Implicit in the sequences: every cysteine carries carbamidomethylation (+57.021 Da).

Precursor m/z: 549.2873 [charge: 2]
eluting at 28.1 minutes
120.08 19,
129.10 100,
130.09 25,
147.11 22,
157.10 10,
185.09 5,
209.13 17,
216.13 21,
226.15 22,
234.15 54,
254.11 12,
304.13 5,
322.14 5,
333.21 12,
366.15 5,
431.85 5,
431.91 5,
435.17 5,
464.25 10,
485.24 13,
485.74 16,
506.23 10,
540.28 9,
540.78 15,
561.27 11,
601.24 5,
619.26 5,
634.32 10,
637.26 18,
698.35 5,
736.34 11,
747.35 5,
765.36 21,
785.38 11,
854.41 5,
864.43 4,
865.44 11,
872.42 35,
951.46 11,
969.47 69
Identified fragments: y1-H2O+ at 129.10 | y9+ at 969.47 | y2+ at 234.15 | y8+ at 872.42 | y1-NH3+ at 130.09 | y1+ at 147.11 | b2+ at 226.15 | y2-H2O+ at 216.13 | b7+ at 765.36 | imm(F) at 120.08 | int PSSSFM at 637.26 | b2-NH3+ at 209.13 | y9++ isotope at 485.74 | parent-NH3++ at 540.78 | y9++ at 485.24 | y3+ at 333.21 | b9+ at 951.46 | y7+ at 785.38 | int PSSSF at 506.23 | int PS-CO at 157.10 | y4+ at 464.25 | b6+ at 634.32 | parent-H2O++ at 540.28 | int SSF at 322.14 | y6+ at 698.35 | b7-H2O+ at 747.35 | y8-H2O+ at 854.41 | int PS at 185.09 | int SFM at 366.15 | int SSF-H2O at 304.13 | b8+ at 864.43
Top candidate: KPSSSFMVSK
Confidence: almost certain
PTMs: none
Theoretical neutral mass: 1096.5587 Da
Explained intensity: 89%
Cleavages seen: 8 of 9
Protein: Cysteine-rich secretory protein LCCL domain-containing 2 (CRISPLD2, Q9H0B8)
Position in protein: 374-383
Neutral mass: 1096.560 Da
Order not shown by the fragments: S5-F6

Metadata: The sample comes from Homo sapiens. Fragmented using HCD.